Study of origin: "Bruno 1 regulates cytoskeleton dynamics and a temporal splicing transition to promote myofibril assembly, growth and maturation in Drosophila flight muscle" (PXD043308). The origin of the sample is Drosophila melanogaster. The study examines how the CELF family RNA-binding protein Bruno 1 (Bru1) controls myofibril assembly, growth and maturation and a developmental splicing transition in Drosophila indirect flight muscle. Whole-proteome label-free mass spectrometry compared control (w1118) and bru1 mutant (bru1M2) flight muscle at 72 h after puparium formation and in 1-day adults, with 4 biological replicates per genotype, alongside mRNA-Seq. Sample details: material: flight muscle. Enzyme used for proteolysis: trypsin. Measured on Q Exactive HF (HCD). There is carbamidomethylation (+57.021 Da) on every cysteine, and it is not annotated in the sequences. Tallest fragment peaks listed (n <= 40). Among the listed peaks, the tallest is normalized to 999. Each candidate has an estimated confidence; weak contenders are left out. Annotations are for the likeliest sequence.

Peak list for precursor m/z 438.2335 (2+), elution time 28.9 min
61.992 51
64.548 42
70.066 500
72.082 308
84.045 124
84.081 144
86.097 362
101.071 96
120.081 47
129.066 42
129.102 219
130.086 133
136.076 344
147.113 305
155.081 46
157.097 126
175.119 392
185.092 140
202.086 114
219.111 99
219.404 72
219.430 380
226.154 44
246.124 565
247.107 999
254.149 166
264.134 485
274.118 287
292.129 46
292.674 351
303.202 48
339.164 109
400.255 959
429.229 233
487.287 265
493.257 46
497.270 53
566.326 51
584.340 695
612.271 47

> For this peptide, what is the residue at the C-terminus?
Lysine, symbol K.

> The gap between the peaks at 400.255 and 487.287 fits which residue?
The residue matching the gap of 87.032 is serine (S), residue mass 87.032.

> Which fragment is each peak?
147.113: y1 +K; 303.202: y3 +GV; 400.255: y4 +P; 487.287: y5 +S; 584.340: y6 +P; 292.674: y6(2+); 292.129: b2 +QY; 129.102: y1-H2O; 130.086: y1-NH3; 566.326: y6-H2O; 274.118: b2-H2O; 612.271: b6-H2O; 101.071: a1; 264.134: a2; 429.229: p-H2O(2+); 155.081: internal PG; 157.097: internal GV; 185.092: internal PS; 254.149: internal PGV; 339.164: internal PSPG; 70.066: imm. P; 72.082: imm. V; 84.045: imm. Q-NH3; 84.081: imm. K-NH3; 136.076: imm. Y

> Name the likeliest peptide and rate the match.
QYPSPGVK
Match confidence: high